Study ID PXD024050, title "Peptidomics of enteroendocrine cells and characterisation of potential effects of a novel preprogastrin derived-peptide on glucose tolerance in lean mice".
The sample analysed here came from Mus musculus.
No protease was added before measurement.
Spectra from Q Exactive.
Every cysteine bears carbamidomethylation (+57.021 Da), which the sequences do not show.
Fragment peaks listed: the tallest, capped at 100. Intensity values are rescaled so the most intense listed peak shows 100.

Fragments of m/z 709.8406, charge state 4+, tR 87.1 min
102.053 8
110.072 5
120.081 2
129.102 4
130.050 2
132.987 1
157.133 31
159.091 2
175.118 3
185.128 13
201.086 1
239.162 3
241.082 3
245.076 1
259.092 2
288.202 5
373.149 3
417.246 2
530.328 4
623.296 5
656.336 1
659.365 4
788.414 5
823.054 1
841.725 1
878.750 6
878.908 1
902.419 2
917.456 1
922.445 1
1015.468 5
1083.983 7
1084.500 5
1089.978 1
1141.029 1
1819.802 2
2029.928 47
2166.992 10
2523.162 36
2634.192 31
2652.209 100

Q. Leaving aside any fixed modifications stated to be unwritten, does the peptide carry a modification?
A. None to report.

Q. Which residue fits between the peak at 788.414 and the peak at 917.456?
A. The observed gap, 129.042, agrees with the residue mass of glutamate (E), 129.043.

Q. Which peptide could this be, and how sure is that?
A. ALEGWLHPEDRGQAEETEEELEIR - 99%

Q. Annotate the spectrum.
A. 110.072: immonium H, 157.133: a2, 159.091: immonium W, 175.118: y1, 185.128: b2, 201.086: int AE, 241.082: int EE-H2O, 245.076: int ED, 259.092: int EE, 288.202: y2, 373.149: int EGW, 417.246: y3, 530.328: y4, 659.365: y5, 788.414: y6, 841.725: y21+++, 902.419: y15++, 917.456: y7, 922.445: y23+++, 1015.468: y17++, 2029.928: y17, 2166.992: y18, 2523.162: y21, 2634.192: y22-H2O, 2652.209: y22